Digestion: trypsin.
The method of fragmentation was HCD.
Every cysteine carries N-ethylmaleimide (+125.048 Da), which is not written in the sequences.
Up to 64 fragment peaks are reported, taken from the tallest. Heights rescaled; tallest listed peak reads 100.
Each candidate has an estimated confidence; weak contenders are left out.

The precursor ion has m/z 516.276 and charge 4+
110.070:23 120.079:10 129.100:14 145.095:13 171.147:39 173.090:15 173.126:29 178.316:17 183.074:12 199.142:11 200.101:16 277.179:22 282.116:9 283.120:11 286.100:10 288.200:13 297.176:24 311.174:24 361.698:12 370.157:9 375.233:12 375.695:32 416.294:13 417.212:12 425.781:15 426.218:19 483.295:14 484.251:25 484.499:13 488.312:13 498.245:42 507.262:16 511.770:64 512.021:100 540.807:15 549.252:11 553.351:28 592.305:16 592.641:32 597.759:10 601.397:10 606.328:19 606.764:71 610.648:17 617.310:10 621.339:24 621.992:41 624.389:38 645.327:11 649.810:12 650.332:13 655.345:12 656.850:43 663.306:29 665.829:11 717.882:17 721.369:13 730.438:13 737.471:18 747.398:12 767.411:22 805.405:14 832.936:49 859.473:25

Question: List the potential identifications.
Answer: LVRDHETMDDILAHLRK (0.99)

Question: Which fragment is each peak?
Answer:
p-NH3++++ 512.021
b10++ 606.764
p-H2O++++ 511.770
y11++ 656.850
y5 624.389
b6++ 375.695
b11++ 663.306
y4 553.351
b5 621.339
b5++ 311.174
imm H 110.070
y4++ 277.179
b7++ 426.218
y10++ 606.328
y6 737.471
y7++ 425.781
y9++ 540.807
y1-H2O 129.100
y8++ 483.295
y3 416.294
y16+++ 650.332
y12++ 721.369
b7-H2O++ 417.212
b9++ 549.252
y15+++ 617.310
b10-H2O++ 597.759

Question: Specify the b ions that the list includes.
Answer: b5, b6, b7, b9, b10 and b11.

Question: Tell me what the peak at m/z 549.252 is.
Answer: It is b9++ at m/z 549.252: the first 9 residues (LVRDHETMD), charge 2+.